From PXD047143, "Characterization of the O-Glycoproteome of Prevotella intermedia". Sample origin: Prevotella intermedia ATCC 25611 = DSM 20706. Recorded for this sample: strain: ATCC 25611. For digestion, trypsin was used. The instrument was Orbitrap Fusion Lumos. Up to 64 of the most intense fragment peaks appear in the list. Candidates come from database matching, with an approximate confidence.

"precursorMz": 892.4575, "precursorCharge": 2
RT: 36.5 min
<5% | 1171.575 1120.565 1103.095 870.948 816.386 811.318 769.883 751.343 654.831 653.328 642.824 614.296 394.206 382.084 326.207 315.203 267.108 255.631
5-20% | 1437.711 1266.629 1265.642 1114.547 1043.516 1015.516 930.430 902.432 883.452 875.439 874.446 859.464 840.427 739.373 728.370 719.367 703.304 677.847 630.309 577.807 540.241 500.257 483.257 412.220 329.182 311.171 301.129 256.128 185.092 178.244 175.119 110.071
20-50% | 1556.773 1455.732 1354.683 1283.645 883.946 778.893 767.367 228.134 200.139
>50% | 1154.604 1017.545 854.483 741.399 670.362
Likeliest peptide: NITTAEHYLAGIH(ox)ATR [leaning, 75%]; anything else [doubtful, 25%]
Precursor neutral mass: 1782.900 Da
Annotated peaks:
110.07  Imm-H
175.12  y1
200.14  a2
228.13  b2
267.11  int. EH
301.13  int. HY
311.17  b3-H2O
329.18  b3
412.22  b4-H2O
483.26  b5-H2O
500.26  y4
577.81  y10 2+
630.31  b6
670.36  y6
677.85  y12 2+
728.37  y13 2+
739.37  a7
741.40  y7
767.37  b7
769.88  y14-H2O 2+
778.89  y14 2+
854.48  y8
883.45  parent-H2O 2+
883.95  parent-NH3 2+
902.43  a8
930.43  b8
1015.52  a9
1017.55  y9
1043.52  b9
1114.55  b10
1154.60  y10
1171.58  b11
1265.64  y11-H2O
1283.65  y11
1354.68  y12
1437.71  b13
1455.73  y13
1556.77  y14